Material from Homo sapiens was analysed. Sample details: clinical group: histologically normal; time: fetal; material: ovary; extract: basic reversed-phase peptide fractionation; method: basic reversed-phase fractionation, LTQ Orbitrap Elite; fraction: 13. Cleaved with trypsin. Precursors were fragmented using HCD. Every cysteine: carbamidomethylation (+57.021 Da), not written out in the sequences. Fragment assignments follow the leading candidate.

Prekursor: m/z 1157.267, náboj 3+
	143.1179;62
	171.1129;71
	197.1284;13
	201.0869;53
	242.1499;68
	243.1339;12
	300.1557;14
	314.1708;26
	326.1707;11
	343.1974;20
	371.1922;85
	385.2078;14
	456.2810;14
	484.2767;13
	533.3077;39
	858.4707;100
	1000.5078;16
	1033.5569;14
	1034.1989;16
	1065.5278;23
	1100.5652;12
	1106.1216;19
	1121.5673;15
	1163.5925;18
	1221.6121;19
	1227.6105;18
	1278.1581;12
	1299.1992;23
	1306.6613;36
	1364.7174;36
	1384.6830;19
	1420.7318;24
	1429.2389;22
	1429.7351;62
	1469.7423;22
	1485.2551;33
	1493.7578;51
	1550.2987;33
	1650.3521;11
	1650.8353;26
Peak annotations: 533.3077 is y4+, 858.4707 is y7+ +PID, 1299.1992 is y22++, 1364.7174 is y23++ +M, 1429.2389 is y24++ +E, 1493.7578 is y25++ +E, 1550.2987 is y26++ +I, 1650.3521 is y28++ +AE, 1100.5652 is y28+++, 171.1129 is b2+ +AV, 242.1499 is b3+ +A, 371.1922 is b4+ +E, 484.2767 is b5+ +I, 1306.6613 is b23++, 1420.7318 is y24-NH3++, 1485.2551 is y25-NH3++, 143.1179 is a2+, 343.1974 is a4+, 456.2810 is a5+, 201.0869 is int AE, 243.1339 is int EI, 300.1557 is int VAE, 314.1708 is int AEI, 326.1707 is int DPI, 1429.7351 is y24++ M+1
Best candidate: AVAEIEEMCNILKTEGVTVRRPDPIDWSLK
Match confidence: 0.90
Lower-ranked matches: none
Bond coverage: 9 of 29 | Protein match: Glycine amidinotransferase, mitochondrial (GATM, P50440) | Neutral mass: 3468.779 Da | Order not fixed by the main ion series: A1-V2, C9-D23, P24-D26, W27-K30